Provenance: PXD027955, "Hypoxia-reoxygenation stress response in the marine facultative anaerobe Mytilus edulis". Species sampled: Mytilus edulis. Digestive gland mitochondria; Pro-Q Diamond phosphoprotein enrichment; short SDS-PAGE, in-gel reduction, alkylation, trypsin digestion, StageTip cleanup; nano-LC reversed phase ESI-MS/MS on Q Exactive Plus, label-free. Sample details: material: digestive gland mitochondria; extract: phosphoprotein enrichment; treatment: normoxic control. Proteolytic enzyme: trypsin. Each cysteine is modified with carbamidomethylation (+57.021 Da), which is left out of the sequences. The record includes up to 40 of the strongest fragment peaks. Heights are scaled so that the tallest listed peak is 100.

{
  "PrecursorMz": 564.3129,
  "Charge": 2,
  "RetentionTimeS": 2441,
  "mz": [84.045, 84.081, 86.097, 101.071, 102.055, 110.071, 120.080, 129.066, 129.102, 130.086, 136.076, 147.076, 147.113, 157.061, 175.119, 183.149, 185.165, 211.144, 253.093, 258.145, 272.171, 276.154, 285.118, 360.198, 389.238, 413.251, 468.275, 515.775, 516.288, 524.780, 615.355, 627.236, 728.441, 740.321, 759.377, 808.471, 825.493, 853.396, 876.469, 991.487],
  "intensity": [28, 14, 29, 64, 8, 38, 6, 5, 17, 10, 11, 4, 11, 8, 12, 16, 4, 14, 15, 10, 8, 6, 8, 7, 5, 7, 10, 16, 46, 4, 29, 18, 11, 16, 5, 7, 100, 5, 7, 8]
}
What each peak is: 175.119 y1, 360.198 y3, 516.288 y5, 615.355 y6, 728.441 y7, 825.493 y8, 413.251 y8++, 808.471 y8-NH3, 157.061 b2-H2O, 285.118 b3-H2O, 147.076 a2, 183.149 PL-CO internal, 211.144 PL internal, 84.045 immonium Q-NH3, 86.097 immonium L/I, 101.071 immonium Q
Putative peptide: SSQPLVGVANR
Confidence: 99%
Other possibilities: none
Chemical formula: C47H82N16O16; Bond coverage: 6 of 10; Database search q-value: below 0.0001; Protein match: MTMR1_2 (MEDL_9081, A0A8S3QFX8); Protein positions: 140-150; Taxon: Mytilus edulis; Observed mass: 1126.611 Da